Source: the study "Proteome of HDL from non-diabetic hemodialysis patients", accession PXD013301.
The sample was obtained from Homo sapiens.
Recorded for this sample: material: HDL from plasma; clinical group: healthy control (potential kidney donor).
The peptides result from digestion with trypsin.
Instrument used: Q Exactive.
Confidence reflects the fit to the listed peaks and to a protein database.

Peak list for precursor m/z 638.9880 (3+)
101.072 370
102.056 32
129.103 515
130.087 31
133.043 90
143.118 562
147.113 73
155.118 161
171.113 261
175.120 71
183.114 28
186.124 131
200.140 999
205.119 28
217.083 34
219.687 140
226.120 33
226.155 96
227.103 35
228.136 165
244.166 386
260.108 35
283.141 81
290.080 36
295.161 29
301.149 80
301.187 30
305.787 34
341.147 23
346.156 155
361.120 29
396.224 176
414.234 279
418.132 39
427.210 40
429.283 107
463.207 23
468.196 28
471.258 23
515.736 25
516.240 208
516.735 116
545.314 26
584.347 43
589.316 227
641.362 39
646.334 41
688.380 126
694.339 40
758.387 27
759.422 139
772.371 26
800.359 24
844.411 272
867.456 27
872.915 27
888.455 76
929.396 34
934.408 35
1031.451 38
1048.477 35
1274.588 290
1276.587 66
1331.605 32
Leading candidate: AVGD[Carbamidomethyl]KLPEC[Carbamidomethyl]EAVC[Carbamidomethyl]GKPK
Match confidence: possible
Alternatives: [Carbamidomethyl]-AVGDKLPEC[Carbamidomethyl]EAVC[Carbamidomethyl]GKPK [possible]; AVGDK[Carbamidomethyl]LPEC[Carbamidomethyl]EAVC[Carbamidomethyl]GKPK [unlikely]
Precursor neutral mass: 1913.942 Da
Annotation (first sequence):
* 200.140 = a3
* 143.118 = a2
* 129.103 = y1-H2O
* 244.166 = y2
* 1274.588 = y11
* 414.234 = internal D[Carbamidomethyl]KL
* 844.411 = y14++
* 171.113 = b2
* 589.316 = y5
* 516.240 = y9-NH3++
* 228.136 = b3
* 346.156 = internal C[Carbamidomethyl]GK
* 759.422 = y7
* 186.124 = internal GK
* 688.380 = y6
* 429.283 = y4
* 226.155 = y2-H2O
* 133.043 = C(cam) immonium
* 301.149 = internal D[Carbamidomethyl]K
* 888.455 = y8
* 147.113 = y1
* 694.339 = y12++
* 641.362 = b6
* 290.080 = internal EC[Carbamidomethyl]
* 260.108 = internal VC[Carbamidomethyl]
* 227.103 = internal PE
* 102.056 = E immonium
* 130.087 = y1-NH3
* 361.120 = internal C[Carbamidomethyl]EA
* 295.161 = y5++
* 867.456 = b8
* 758.387 = y13++
* 872.915 = y15++
* 471.258 = internal GD[Carbamidomethyl]KL